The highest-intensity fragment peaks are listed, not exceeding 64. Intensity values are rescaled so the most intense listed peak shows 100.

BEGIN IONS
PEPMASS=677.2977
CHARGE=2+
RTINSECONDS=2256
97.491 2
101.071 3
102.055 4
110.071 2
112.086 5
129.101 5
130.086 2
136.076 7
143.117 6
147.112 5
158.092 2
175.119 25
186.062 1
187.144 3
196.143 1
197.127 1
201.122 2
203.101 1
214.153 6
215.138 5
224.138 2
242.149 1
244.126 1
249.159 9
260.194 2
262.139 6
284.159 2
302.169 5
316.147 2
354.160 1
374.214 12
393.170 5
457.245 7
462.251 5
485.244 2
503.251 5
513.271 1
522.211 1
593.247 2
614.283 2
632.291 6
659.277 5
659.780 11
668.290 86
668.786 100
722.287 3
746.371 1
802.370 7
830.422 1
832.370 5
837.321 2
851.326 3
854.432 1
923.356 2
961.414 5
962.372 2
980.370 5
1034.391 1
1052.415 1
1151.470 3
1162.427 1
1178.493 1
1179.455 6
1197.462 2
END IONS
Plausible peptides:
#1 QLEEAEEEAQR and a sodium ion in place of a proton (+21.982 Da), position not fixed by the fragments (90%)
Peak assignments: 175.12 y1 +R, 374.21 y3 +AQ, 503.25 y4 +E, 632.29 y5 +E, 832.37 y7 +AE, 961.41 y8 +E, 242.15 b2 +QL, 393.17 b3 +E[Cation:Na], 522.21 b4 +E, 593.25 b5 +A, 722.29 b6 +E, 851.33 b7 +E, 980.37 b8 +E, 1179.46 b10 +AQ, 158.09 y1-NH3, 485.24 y4-H2O, 614.28 y5-H2O, 224.14 b2-H2O, 1034.39 b9-NH3, 1162.43 b10-NH3, 101.07 a1, 214.15 a2, 1151.47 a10, 668.29 precursor-H2O(2+), 102.06 imm E, 112.09 imm R-NH3, 668.79 precursor-H2O(2+) 13C

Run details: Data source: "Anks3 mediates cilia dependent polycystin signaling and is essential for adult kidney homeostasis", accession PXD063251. Sample organism: Mus musculus. Sample conditions: strain: Pkd1 flox/flox; Pax8rtTA; TetOCre; material: primary kidney cell culture; extract: anti-Anks3 immunoprecipitate, 75 kDa gel band. Enzyme: trypsin. Spectra from Q Exactive Plus.